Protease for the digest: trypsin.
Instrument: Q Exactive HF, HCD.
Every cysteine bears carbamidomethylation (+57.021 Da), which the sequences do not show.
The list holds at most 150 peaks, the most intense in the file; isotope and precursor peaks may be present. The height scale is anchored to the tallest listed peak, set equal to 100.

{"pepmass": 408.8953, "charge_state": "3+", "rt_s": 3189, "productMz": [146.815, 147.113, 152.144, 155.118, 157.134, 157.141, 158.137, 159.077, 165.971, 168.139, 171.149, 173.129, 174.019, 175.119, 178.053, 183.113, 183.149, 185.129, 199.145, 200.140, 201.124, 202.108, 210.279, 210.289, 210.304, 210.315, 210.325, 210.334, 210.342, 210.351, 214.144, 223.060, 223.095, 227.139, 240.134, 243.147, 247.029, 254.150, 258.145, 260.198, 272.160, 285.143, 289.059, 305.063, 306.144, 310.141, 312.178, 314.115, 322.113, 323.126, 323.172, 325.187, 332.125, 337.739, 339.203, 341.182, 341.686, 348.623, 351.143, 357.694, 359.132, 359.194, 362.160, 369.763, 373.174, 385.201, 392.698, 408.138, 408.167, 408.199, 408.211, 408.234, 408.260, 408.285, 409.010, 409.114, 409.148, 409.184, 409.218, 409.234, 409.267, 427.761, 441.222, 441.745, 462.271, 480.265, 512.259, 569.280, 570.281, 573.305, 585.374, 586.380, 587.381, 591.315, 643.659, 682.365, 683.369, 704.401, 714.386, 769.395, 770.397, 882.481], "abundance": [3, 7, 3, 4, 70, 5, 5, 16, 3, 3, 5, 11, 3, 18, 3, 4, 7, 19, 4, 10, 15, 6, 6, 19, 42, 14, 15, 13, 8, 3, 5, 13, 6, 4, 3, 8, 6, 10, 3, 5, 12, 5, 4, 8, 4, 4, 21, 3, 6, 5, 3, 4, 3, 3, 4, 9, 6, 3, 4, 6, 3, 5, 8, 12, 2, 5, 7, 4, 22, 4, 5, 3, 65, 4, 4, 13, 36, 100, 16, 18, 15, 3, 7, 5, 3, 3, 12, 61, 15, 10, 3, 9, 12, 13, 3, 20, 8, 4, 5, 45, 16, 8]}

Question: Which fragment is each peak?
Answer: 175.119 y1, 312.178 y2, 441.222 y3, 512.259 y4, 569.280 y5, 285.143 y5 2+, 682.365 y6, 769.395 y7, 385.201 y7 2+, 882.481 y8, 441.745 y8 2+, 185.129 b2, 272.160 b3, 254.150 b3-H2O, 325.187 b4-H2O, 157.134 a2, 159.077 internal SA, 173.129 internal LS-CO, 183.113 internal LS-H2O, 201.124 internal LS, 240.134 internal SLG-H2O, 258.145 internal SLG, 359.194 internal SALS, 158.137 a2 13C, 570.281 y5 13C, 683.369 y6 13C, 770.397 y7 13C

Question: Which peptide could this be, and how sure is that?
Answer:
1. ALSALSLGAEHR, 99%

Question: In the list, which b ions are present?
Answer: b2 and b3.

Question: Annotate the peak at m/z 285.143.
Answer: That's y5 2+ at m/z 285.143, in other words the last 5 residues (GAEHR), charge 2+.

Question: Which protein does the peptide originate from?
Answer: Pigment epithelium-derived factor (Serpinf1, P97298), residues 87 to 98.